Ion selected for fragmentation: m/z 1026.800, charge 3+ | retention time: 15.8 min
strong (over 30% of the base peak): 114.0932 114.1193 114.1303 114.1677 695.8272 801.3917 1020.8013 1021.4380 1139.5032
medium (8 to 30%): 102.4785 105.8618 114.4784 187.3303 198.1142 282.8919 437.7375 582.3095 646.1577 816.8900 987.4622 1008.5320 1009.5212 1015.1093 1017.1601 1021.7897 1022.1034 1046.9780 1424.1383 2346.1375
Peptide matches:
1. SRLSQNDGEGSGEELEGGSGEEFGAGPGRGR: 60%
2. none of these: 40%
Neutral mass: 3077.378 Da
Peaks accounted for:
* 1139.50 = y24(2+)
* 801.39 = b7
* 1020.80 = precursor-18(3+)
* 695.83 = y15(2+)
* 437.74 = y9(2+)
* 987.46 = b9
* 816.89 = y17(2+)
* 1424.14 = b29(2+)
* 582.31 = y6-17

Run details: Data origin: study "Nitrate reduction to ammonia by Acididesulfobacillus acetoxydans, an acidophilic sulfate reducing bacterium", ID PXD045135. organism=Acididesulfobacillus acetoxydans. Sample details: strain: DSM 29876; material: cells; medium: anoxic basal medium with glycerol and yeast extract; time: mid-exponential phase; treatment: sulfate as electron acceptor (20 mM sulfate). The peptides result from digestion with trypsin. Instrument and fragmentation method: Orbitrap Exploris 480, HCD.